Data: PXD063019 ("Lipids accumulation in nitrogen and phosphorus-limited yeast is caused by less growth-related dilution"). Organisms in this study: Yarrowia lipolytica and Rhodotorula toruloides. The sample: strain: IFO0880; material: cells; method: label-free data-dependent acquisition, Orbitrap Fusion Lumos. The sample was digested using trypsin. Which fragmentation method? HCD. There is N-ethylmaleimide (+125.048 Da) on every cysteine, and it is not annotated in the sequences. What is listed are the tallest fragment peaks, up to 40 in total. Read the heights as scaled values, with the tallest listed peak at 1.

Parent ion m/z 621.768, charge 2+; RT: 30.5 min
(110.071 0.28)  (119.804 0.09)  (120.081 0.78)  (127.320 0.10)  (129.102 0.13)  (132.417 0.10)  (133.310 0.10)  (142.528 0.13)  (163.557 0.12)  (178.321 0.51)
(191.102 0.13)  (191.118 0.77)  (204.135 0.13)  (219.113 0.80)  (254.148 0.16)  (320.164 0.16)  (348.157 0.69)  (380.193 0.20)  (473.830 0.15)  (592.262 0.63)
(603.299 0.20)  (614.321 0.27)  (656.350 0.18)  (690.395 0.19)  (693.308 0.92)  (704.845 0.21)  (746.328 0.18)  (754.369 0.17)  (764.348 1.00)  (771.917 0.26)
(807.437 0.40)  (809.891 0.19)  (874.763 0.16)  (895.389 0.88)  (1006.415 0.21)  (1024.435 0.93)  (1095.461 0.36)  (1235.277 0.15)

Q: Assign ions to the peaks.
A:
204.14  y(2) +GK
592.26  y(6)
693.31  y(7) +T
764.35  y(8) +A
895.39  y(9) +M
1024.44  y(10) +E
1095.46  y(11) +A
219.11  b(2) +FA
348.16  b(3) +E
129.10  y(1)-H2O
746.33  y(8)-H2O
1006.42  y(10)-H2O
191.12  a(2)
320.16  a(3)
120.08  imm(F)

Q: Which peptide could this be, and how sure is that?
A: FAEMATGSDEGK
Assignment confidence: 0.99

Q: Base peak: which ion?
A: m/z 764.348 represents y(8), namely the last 8 residues (ATGSDEGK), charge 1+.

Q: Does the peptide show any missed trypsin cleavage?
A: No, none.